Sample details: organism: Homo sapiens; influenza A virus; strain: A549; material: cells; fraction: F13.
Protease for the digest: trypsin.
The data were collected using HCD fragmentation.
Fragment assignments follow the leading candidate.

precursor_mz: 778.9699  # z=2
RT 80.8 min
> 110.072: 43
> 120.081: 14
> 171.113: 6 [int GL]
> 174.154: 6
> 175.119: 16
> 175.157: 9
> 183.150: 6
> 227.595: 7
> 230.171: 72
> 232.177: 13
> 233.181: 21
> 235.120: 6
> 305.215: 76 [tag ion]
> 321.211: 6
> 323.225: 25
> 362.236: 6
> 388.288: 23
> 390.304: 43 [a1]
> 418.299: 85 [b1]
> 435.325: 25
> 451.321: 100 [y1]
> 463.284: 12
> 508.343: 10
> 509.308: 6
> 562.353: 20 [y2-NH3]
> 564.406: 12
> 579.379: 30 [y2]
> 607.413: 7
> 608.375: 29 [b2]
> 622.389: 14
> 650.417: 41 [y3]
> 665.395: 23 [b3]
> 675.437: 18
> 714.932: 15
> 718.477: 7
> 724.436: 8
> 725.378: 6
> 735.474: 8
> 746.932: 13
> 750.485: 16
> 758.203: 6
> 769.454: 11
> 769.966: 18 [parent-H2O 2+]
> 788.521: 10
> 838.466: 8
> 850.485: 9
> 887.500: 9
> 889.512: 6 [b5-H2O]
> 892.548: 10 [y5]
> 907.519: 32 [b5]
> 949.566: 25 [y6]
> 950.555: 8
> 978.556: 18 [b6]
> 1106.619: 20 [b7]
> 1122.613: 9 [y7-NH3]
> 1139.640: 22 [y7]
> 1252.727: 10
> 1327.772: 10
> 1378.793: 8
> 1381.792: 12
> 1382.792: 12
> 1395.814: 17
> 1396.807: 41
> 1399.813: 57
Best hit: [+304.2071]-LW[+3.9949]GLEAQK[+304.2071]
P(correct): 90%
Modified residues: a TMTpro tag on the N-terminus, oxidation to kynurenine on W2 and a TMTpro tag on K8
Molecular formula: C59[13C]14H119N13[15N]4O19
Mass error: +2.1 ppm
Share of listed intensity explained: 47%
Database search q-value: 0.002
Stretches of unproven order: L4-E5